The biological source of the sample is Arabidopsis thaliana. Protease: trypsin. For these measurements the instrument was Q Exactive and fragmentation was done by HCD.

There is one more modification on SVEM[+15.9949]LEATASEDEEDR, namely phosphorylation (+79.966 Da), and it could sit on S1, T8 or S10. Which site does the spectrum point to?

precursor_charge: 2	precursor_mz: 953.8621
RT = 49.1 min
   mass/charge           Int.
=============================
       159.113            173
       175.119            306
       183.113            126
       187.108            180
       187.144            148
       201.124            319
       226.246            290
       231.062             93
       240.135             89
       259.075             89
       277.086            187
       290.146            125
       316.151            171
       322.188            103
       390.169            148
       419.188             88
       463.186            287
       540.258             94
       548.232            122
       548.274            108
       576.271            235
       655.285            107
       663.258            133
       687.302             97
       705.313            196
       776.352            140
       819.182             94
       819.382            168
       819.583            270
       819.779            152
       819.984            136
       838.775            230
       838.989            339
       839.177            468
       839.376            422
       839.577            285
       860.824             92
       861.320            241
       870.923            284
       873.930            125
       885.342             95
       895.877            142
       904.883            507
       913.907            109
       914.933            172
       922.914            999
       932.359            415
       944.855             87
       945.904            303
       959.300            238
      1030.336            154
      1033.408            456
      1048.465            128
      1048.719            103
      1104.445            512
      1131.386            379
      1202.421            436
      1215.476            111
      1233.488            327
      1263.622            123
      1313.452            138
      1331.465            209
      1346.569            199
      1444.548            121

site: S10 | peptide: SVEM[+15.9949]LEATAS[+79.9663]EDEEDR. The observation of y7 at 959.300 and y8 at 1030.336 is consistent with S10 and inconsistent with T8. It is S10, and not S1, that fits b4 at 463.186, y9 at 1131.386 and y10 at 1202.421.

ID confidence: 90%
Peak assignments: 159.113 = a2 | 175.119 = y1 | 187.108 = b2 | 259.075 = internal EM[+15.9949]-18 | 277.086 = internal EM[+15.9949] | 290.146 = y2 | 316.151 = b3 | 390.169 = internal EM[+15.9949]L | 419.188 = y3 | 463.186 = b4 | 548.232 = y4 | 548.274 = a5 | 576.271 = b5 | 663.258 = y5 | 687.302 = b6-18 | 705.313 = b6 | 776.352 = b7 | 860.824 = y14(2+) | 861.320 = y7-98 | 904.883 = parent-98(2+) | 932.359 = y8-98 | 944.855 = parent-18(2+) | 959.300 = y7 | 1030.336 = y8 | 1033.408 = y9-98 | 1104.445 = y10-98 | 1131.386 = y9 | 1202.421 = y10 | 1233.488 = y11-98 | 1313.452 = y11-18 | 1331.465 = y11 | 1346.569 = y12-98 | 1444.548 = y12